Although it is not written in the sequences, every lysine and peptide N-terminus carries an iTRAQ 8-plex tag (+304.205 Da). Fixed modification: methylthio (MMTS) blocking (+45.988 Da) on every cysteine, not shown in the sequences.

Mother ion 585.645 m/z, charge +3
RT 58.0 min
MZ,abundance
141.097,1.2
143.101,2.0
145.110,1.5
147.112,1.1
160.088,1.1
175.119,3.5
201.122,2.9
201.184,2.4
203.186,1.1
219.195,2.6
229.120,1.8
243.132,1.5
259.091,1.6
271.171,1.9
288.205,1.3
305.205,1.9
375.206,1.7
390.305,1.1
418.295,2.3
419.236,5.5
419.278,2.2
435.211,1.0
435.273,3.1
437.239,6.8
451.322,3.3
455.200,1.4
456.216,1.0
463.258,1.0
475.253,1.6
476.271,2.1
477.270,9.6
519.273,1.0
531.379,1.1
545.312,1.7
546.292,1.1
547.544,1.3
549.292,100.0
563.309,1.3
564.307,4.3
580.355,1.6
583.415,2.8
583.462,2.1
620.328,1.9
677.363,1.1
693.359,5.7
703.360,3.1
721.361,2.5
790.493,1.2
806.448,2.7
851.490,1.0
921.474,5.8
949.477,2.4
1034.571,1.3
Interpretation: NGSGTLDLEEFLR
P(correct): 99%
Alternative assignments: none
Matched intensity: 18%
Source protein: Calcyphosin (CAPS, Q13938)
Location: 158-170
Protein's organism: Homo sapiens
Neutral mass: 1753.913 Da
Interpreted peaks:
m/z 175.119: y_1
m/z 288.205: y_2
m/z 435.273: y_3
m/z 476.271: b_2
m/z 546.292: b_3-NH3
m/z 563.309: b_3
m/z 564.307: y_4
m/z 620.328: b_4
m/z 693.359: y_5
m/z 703.360: b_5-H2O
m/z 806.448: y_6
m/z 921.474: y_7
m/z 949.477: b_7
m/z 1034.571: y_8

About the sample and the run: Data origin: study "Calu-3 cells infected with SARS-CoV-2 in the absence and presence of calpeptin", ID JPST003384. The sample was taken from Homo sapiens. Experimental condition: strain: Calu-3; material: cells. The proteins were cleaved with trypsin. Source instrument: TripleTOF 5600.